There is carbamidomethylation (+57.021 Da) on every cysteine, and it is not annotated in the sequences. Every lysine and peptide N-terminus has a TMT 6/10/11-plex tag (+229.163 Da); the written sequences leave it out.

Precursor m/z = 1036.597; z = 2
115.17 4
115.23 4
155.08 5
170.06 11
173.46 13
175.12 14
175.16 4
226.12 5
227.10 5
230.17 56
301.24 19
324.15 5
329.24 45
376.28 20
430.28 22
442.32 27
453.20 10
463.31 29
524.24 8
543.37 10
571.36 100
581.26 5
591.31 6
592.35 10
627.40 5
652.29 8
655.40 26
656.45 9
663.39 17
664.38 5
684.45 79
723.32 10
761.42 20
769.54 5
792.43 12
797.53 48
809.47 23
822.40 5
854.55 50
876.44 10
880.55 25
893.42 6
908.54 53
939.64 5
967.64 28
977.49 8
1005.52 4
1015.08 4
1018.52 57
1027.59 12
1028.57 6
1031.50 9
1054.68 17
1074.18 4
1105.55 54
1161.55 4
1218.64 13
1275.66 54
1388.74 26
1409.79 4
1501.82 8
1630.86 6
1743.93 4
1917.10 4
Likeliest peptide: VLEIIGISPEEAESK, secure
Formula: C87[13C]8H160N18[15N]2O30
Matched intensity: 69%
Bonds covered: 13 of 14
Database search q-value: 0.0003
Order not fixed by the main ion series: P9-E10
Fragment assignments:
376.28  y1
463.31  y2
592.35  y3
663.39  y4
792.43  y5
1018.52  y7
1105.55  y8
1218.64  y9
1275.66  y10
1388.74  y11
1501.82  y12
1630.86  y13
329.24  b1
442.32  b2
571.36  b3
684.45  b4
797.53  b5
854.55  b6
967.64  b7
1054.68  b8
301.24  a1
543.37  a3
769.54  a5
939.64  a7
1027.59  p-H2O 2+
227.10  internal PE
230.17  cleaved tag

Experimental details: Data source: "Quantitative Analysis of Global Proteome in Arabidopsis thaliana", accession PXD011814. Material from Arabidopsis thaliana was analysed. Sample details: material: seedling. enzyme=trypsin. Peptides were fragmented with HCD and the spectra were recorded on Q Exactive.